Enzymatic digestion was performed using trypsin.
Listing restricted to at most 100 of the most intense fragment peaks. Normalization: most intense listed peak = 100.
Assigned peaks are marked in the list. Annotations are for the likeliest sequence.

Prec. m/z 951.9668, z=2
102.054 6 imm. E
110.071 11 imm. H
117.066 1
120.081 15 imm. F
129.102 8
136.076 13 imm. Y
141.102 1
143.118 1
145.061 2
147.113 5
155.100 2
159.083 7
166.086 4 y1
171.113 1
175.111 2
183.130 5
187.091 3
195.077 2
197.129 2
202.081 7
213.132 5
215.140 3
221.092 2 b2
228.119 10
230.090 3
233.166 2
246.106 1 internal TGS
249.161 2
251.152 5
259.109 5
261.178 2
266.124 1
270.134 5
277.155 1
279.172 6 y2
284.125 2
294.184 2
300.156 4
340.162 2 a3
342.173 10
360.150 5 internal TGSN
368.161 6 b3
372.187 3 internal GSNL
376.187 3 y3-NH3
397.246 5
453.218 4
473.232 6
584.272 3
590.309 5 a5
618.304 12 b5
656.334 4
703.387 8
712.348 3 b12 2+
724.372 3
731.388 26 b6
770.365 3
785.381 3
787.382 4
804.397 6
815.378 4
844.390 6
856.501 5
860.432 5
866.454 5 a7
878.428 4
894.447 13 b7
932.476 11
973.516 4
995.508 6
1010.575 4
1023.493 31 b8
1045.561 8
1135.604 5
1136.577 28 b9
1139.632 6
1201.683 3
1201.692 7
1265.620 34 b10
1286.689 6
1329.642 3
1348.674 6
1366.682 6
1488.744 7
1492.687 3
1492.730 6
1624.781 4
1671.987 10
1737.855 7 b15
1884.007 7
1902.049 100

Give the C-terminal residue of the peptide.
That is phenylalanine (F).

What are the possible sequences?
#1 YGFIHLYELETGSNLF: 0.99

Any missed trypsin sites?
No missed sites.

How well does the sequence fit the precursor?
The calculated m/z is 951.9673, so the error is -0.5 ppm.

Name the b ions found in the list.
b2, b3, b5, b6, b7, b8, b9, b10, b12 and b15.

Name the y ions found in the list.
y1 and y2.